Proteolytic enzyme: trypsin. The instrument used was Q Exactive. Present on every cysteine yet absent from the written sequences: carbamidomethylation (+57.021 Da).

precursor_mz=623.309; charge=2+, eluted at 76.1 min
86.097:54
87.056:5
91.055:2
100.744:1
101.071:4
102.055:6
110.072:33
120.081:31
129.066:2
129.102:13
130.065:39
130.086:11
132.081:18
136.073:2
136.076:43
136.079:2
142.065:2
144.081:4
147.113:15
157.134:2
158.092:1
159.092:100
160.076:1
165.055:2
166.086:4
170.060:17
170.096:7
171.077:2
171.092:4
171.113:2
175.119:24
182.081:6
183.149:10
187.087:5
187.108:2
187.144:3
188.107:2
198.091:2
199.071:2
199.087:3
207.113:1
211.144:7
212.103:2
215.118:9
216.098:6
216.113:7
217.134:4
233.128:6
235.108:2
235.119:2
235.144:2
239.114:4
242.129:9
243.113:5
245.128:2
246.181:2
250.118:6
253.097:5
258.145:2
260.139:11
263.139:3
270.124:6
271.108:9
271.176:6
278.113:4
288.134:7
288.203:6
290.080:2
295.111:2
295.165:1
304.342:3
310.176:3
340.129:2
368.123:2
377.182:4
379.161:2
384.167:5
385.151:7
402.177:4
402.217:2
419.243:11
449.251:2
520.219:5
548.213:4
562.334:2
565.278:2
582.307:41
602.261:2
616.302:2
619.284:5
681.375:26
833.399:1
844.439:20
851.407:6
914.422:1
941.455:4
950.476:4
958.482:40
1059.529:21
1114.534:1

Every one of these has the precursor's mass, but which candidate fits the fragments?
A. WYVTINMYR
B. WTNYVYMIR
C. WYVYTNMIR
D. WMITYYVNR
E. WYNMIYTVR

Answer: B
Count of matched b and y ions: 2 for A, 10 for B, 4 for C, 2 for D and 2 for E.

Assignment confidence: confident
What each peak is:
| m/z | ion |
|---|---|
| 175.119 | y1 |
| 288.203 | y2 |
| 419.243 | y3 |
| 582.307 | y4 |
| 681.375 | y5 |
| 844.439 | y6 |
| 958.482 | y7 |
| 1059.529 | y8 |
| 288.134 | b2 |
| 402.177 | b3 |
| 158.092 | y1-NH3 |
| 271.176 | y2-NH3 |
| 402.217 | y3-NH3 |
| 565.278 | y4-NH3 |
| 941.455 | y7-NH3 |
| 270.124 | b2-H2O |
| 384.167 | b3-H2O |
| 385.151 | b3-NH3 |
| 548.213 | b4-NH3 |
| 260.139 | a2 |
| 216.098 | internal-TN |
| 235.144 | internal-YV-CO |
| 250.118 | internal-NY-CO |
| 263.139 | internal-YV |
| 278.113 | internal-NY |
| 295.111 | internal-YM |
| 377.182 | internal-NYV |
| 379.161 | internal-TNY |
| 86.097 | immonium L/I |
| 87.056 | immonium N |
| 136.076 | immonium Y |
| 159.092 | immonium W |